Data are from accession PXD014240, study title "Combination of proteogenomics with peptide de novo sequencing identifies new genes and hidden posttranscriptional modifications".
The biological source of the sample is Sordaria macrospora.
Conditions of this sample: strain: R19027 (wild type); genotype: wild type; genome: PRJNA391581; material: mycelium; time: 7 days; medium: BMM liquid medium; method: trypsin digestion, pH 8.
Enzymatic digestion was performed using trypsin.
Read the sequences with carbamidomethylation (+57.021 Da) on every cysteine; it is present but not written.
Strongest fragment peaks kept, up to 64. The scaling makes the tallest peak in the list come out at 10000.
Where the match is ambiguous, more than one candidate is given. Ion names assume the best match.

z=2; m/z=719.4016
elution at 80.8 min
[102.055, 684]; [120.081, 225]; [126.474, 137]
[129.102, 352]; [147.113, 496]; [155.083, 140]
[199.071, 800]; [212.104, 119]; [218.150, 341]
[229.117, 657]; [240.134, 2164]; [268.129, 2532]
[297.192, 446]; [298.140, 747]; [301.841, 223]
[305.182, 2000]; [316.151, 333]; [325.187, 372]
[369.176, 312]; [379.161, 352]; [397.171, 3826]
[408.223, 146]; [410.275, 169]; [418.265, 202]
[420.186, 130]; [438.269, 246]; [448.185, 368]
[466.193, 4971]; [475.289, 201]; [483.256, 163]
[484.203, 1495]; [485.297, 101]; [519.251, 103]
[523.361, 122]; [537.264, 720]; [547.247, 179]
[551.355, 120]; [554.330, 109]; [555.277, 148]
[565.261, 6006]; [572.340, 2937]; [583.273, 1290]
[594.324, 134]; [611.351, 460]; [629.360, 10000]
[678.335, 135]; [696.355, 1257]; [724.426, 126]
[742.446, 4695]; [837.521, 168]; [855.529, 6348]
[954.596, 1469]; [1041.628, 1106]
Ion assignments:
m/z 147.113: y1
m/z 218.150: y2
m/z 305.182: y3
m/z 418.265: y4
m/z 475.289: y5
m/z 572.340: y6
m/z 629.360: y7
m/z 742.446: y8
m/z 855.529: y9
m/z 954.596: y10
m/z 1041.628: y11
m/z 268.129: b3
m/z 397.171: b4
m/z 484.203: b5
m/z 583.273: b6
m/z 696.355: b7
m/z 129.102: y1-H2O
m/z 554.330: y6-H2O
m/z 611.351: y7-H2O
m/z 837.521: y9-H2O
m/z 379.161: b4-H2O
m/z 466.193: b5-H2O
m/z 565.261: b6-H2O
m/z 240.134: a3
m/z 369.176: a4
m/z 555.277: a6
m/z 155.083: int. GP
m/z 212.104: int. GPG
m/z 229.117: int. VE
m/z 298.140: int. VES-H2O
m/z 316.151: int. VES
m/z 325.187: int. LGPG
m/z 102.055: immonium E
ID: (-17.03)-QGVESVILGPGISAK [99%]
Modifications: cyclisation to pyroglutamate on the N-terminus
Calculated mass: 1436.7875 Da
Precursor error: +0.8 ppm
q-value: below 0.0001
Protein's organism: Sordaria macrospora
Precursor neutral mass: 1436.789 Da